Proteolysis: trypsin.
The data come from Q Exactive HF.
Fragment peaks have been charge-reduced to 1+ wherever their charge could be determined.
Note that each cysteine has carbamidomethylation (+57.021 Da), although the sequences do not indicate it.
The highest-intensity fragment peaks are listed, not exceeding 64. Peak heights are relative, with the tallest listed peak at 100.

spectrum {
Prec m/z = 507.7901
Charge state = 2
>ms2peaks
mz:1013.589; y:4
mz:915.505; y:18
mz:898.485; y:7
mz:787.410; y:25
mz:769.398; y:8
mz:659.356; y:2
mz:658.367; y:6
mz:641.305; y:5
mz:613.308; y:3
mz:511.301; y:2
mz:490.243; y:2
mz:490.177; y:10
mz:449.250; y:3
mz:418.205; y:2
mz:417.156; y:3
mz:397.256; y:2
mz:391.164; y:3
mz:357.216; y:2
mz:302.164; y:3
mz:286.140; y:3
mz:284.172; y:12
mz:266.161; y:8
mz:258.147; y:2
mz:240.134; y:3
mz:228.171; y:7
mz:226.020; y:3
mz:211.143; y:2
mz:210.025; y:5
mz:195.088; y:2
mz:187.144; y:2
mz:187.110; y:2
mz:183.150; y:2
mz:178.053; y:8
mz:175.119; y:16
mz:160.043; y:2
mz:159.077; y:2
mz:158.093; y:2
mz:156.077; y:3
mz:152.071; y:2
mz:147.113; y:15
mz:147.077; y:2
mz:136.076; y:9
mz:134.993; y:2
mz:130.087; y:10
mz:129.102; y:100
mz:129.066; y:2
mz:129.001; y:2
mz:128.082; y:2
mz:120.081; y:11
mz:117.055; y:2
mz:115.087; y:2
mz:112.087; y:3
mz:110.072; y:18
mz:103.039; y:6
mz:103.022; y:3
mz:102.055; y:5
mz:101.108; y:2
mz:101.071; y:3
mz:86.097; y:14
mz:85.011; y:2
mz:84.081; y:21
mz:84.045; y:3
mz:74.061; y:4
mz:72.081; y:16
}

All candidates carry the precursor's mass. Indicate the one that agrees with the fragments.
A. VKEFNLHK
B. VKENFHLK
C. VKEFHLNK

Candidate A. b and y ions matched to peaks: 9 for A, 7 for B and 7 for C.

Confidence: 99%
Explained peaks: {"72.081": "immonium V", "84.045": "immonium E-H2O", "84.081": "immonium K-NH3", "86.097": "immonium L/I", "101.108": "immonium K", "102.055": "immonium E", "110.072": "immonium H", "120.081": "immonium F", "129.102": "y_1-H2O", "130.087": "y_1-NH3", "147.113": "y_1", "211.143": "b_2-NH3", "228.171": "b_2", "266.161": "y_2-H2O", "284.172": "y_2", "357.216": "b_3", "391.164": "EFN internal", "397.256": "y_3", "449.250": "y_7-H2O++", "511.301": "y_4", "658.367": "y_5", "769.398": "y_6-H2O", "787.410": "y_6", "898.485": "y_7-NH3", "915.505": "y_7"}